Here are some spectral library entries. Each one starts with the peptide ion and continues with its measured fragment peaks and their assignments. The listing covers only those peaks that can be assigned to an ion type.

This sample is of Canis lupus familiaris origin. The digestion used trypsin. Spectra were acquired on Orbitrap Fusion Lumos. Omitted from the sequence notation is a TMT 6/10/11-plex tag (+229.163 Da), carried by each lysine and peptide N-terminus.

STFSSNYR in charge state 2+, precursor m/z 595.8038
112.087 12 R-NH3 immonium
136.075 61 Y immonium
158.092 26 y1-NH3
175.118 97 y1
202.082 13 internal-SN
230.170 95 tag ion
250.119 13 internal-NY-CO
278.114 7 internal-NY
289.207 22 a1
317.202 37 b1
321.155 38 y2-NH3
338.183 21 y2
390.256 18 a2
400.238 9 b2-H2O
418.250 50 b2
435.199 21 y3-NH3
452.226 14 y3
537.323 28 a3
539.257 7 y4
565.319 51 b3
609.262 8 y5-NH3
624.355 10 a4
626.291 23 y5
634.340 23 b4-H2O
652.351 63 b4
711.387 14 a5
721.373 30 b5-H2O
739.383 52 b5
773.359 25 y6
825.431 34 a6
835.421 13 b6-H2O
853.426 100 b6
874.408 43 y7
Match probability: 99%

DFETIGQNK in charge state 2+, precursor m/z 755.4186
230.170 100 tag ion
345.197 52 b1
376.276 41 y1
464.271 19 a2
490.319 25 y2
492.266 26 b2
593.314 14 a3
618.378 7 y3
621.309 66 b3
658.370 8 y4-NH3
675.400 62 y4
694.362 12 a4
704.344 20 b4-H2O
722.357 63 b4
788.484 20 y5
807.446 9 a5
817.431 11 b5-H2O
835.442 21 b5
889.530 20 y6
892.467 13 b6
992.525 7 a7
1018.577 6 y7
1020.522 19 b7
1134.562 9 b8
1165.643 24 y8
Match probability: 99%

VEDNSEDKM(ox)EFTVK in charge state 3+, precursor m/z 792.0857
230.171 100 tag ion
301.244 18 a1
329.239 16 b1
376.276 31 y1
458.282 13 b2
475.344 12 y2
573.309 31 b3
576.393 13 y3
687.351 6 b4
723.463 13 y4
770.755 97 parent-CH4SO 3+
774.383 5 b5
786.417 5 parent-NH3 3+
852.507 8 y5
903.429 5 b6
935.543 8 y6-CH4SO
1018.454 33 b7
1292.801 25 y7-CH4SO
1587.803 9 b10-CH4SO
1737.948 9 y11-CH4SO
1835.920 10 b12-CH4SO
1852.974 5 y12-CH4SO
1982.012 6 y13-CH4SO
Match probability: 99%

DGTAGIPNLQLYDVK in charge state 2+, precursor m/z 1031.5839
212.103 20 internal-PN
230.170 57 tag ion
325.187 12 internal-IPN
345.197 22 b1
376.276 53 y1
453.245 10 internal-PNLQ
475.270 12 a3
475.345 80 y2
503.267 17 b3
546.309 11 a4
574.303 33 b4
590.372 22 y3
613.316 9 b5-H2O
631.325 100 b5
716.414 39 a6
744.409 64 b6
753.436 15 y4
866.527 12 y5
994.580 13 y6
1107.665 11 y7
1318.756 22 y9
Match probability: 99%